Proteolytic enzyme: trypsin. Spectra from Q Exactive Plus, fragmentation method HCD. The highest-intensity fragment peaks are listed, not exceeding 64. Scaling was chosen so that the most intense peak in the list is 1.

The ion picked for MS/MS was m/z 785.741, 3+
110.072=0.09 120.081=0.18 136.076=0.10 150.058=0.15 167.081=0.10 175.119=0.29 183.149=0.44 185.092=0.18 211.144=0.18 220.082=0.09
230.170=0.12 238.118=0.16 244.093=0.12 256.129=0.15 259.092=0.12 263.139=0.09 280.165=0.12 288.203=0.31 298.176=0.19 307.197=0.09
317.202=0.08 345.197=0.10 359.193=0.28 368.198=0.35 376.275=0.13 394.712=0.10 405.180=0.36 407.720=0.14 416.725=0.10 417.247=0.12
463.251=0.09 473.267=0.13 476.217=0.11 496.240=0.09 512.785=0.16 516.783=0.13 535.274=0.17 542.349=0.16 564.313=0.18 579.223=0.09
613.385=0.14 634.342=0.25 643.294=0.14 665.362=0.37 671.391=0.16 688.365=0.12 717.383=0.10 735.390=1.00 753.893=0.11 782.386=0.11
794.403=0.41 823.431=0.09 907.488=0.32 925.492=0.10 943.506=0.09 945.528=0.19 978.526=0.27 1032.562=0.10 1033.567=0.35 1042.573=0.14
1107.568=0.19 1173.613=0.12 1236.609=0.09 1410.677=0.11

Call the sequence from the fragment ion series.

The precursor has m/z 785.741 and charge 3+, which gives a neutral mass of 2354.201 Da.

y series | from C-terminus | start H2O + H+ (19.018):
y1 175.119: +156.101 = R
y2 288.203: +113.084 = L/I
y3 417.247: +129.044 = E
y4 564.313: +147.066 = F
y5 665.362: +101.049 = T
y6 794.403: +129.041 = E
y7 907.488: +113.085 = L/I
y8 978.526: +71.038 = A
y9 1107.568: +129.042 = E
y10 1236.609: +129.041 = E
y12 1410.677: +174.068 = possibly S + S
What remains between the final y ion and the whole peptide (MH+)? 944.53 = an open gap

The b ladder begins at 1.007 (a proton) and is read from the N-terminus:
b 535.274: +534.267 = an open gap
b 634.342: +99.068 = V
b 735.390: +101.048 = T
b 945.528: +210.138 = a gap consistent with L/I + P
b 1032.562: +87.034 = S

b 1032.562 plus y 1236.609 differs from the neutral mass plus two protons by 87.04 = S

Putting the steps together: [gap 534.267]VT[gap 210.138]SSEEALETFELR. This is not a full sequence. L = Leu or Ile.

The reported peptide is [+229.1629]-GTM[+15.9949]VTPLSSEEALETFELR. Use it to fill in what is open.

[+229.1629]-GTM[+15.9949] weighs 534.267, for the gap of 534.267.
PL weighs 210.137, for the gap of 210.138.
Whole peptide: calculated 2354.188 Da, measured 2354.201.

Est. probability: 99%
Annotation:
120.08 → imm F
175.12 → y1
183.15 → int PL-CO
211.14 → int PL
230.17 → intact tag
259.09 → int EE
280.17 → int VTP-H2O
288.20 → y2
298.18 → int VTP
417.25 → y3
535.27 → b3
564.31 → y4
634.34 → b4
643.29 → int PLSSEE
665.36 → y5
671.39 → b5-CH4SO
717.38 → b5-H2O
735.39 → b5
794.40 → y6
907.49 → y7
945.53 → b7
978.53 → y8
1032.56 → b8
1107.57 → y9
1236.61 → y10
1410.68 → y12